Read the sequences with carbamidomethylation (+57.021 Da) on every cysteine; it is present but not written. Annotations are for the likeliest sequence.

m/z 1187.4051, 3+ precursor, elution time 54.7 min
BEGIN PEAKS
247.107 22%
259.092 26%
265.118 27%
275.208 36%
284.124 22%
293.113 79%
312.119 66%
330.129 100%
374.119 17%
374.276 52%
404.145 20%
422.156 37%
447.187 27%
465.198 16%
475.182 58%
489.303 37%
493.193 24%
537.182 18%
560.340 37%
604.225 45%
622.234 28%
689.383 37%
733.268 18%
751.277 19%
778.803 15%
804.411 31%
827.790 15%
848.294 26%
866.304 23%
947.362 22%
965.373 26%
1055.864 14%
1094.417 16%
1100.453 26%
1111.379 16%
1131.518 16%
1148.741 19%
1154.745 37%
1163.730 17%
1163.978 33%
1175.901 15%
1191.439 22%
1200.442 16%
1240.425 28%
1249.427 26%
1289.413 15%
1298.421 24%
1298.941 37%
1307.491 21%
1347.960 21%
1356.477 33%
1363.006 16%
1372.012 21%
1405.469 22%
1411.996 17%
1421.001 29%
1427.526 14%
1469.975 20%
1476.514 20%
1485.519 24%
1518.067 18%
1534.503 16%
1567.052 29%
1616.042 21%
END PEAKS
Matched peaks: 275.208 y2, 374.276 y3, 489.303 y4, 560.340 y5, 689.383 y6, 804.411 y7, 1100.453 y9, 827.790 y13^2+, 1298.421 y20^2+, 1347.960 y21^2+, 1405.469 y22^2+, 1469.975 y23^2+, 1534.503 y24^2+, 1616.042 y25^2+, 330.129 b3, 493.193 b4, 622.234 b5, 751.277 b6, 866.304 b7, 965.373 b8, 1094.417 b9, 1131.518 y10-H3PO4, 778.803 y13-H3PO4^2+, 1055.864 y17-H3PO4^2+, 1249.427 y20-H3PO4^2+, 1289.413 y20-H2O^2+, 1356.477 y22-H3PO4^2+, 1421.001 y23-H3PO4^2+, 1485.519 y24-H3PO4^2+, 1567.052 y25-H3PO4^2+, 312.119 b3-H2O, 475.182 b4-H2O, 604.225 b5-H2O, 733.268 b6-H2O, 848.294 b7-H2O, 947.362 b8-H2O, 465.198 a4, 1154.745 parent-H3PO4^3+, 259.092 internal EE, 265.118 internal EY-CO, 293.113 internal EY, 374.119 internal EED, 404.145 internal EYE-H2O, 422.156 internal EYE, 537.182 internal YEED
First choice: EAEYEEDVEEES(ph)EEES(ph)EEES(ph)EDEADVKK
Probability correct: 0.95
Formula: C133H201N30O78P3
Calculated monoisotopic mass: 3559.1897 Da
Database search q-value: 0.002
Protein's organism: Arabidopsis thaliana
Precursor neutral mass: 3559.193 Da
Residues whose order the peaks leave open: E1-E3, E10-E15, S16-E19, S20-E21

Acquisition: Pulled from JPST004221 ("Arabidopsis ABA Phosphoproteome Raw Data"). Sampled organism(s): Arabidopsis thaliana. The study tracks how the Arabidopsis phosphoproteome responds to abscisic acid over time in shoots and roots. Two-week-old wild-type Col-0 seedlings were treated with 50 µM ABA for 0, 15, 30 and 90 min, with three independent biological replicates per condition. Sample details: strain: Col-0; genotype: wild type; material: root; treatment: abscisic acid (ABA); dose: 50 µM; time: 0 min; extract: phosphopeptide enrichment (HAMMOC). Protease used: trypsin. Measured on Q Exactive (HCD).